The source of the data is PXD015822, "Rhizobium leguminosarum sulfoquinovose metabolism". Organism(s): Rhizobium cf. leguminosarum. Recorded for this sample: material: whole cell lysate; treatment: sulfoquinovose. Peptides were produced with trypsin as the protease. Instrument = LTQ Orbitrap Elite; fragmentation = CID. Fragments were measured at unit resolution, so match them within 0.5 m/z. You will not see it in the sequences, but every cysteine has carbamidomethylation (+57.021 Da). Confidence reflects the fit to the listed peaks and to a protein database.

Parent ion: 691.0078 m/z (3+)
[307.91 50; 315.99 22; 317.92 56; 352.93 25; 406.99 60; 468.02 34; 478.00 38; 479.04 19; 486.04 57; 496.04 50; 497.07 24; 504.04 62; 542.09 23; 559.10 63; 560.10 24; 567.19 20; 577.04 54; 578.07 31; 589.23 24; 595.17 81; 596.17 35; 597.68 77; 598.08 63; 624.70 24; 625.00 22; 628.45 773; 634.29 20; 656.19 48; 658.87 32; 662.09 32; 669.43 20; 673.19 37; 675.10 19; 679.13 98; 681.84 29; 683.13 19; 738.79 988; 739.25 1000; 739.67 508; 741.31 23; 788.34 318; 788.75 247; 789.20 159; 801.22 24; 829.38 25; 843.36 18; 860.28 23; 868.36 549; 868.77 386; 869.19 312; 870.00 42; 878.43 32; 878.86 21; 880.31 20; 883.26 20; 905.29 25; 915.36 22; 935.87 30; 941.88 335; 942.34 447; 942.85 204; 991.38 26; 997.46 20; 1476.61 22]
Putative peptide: STFCVPMASVIHGFIYNK (prob. 0.99)
Theoretical neutral mass: 2070.0067 Da | Precursor mass error: -2.5 ppm | Bond coverage: 7 of 17 | Order not shown by the fragments: S1-T2, P6-M7, A8-I11, G13-K18
Interpreted peaks:
mz,ion
496.04,b4
595.17,b5
596.17,b5 iso1
625.00,y11++
628.45,y16+++
739.25,y13++
741.31,y6
788.34,y14++
868.36,y15++
878.43,y7
942.34,y16++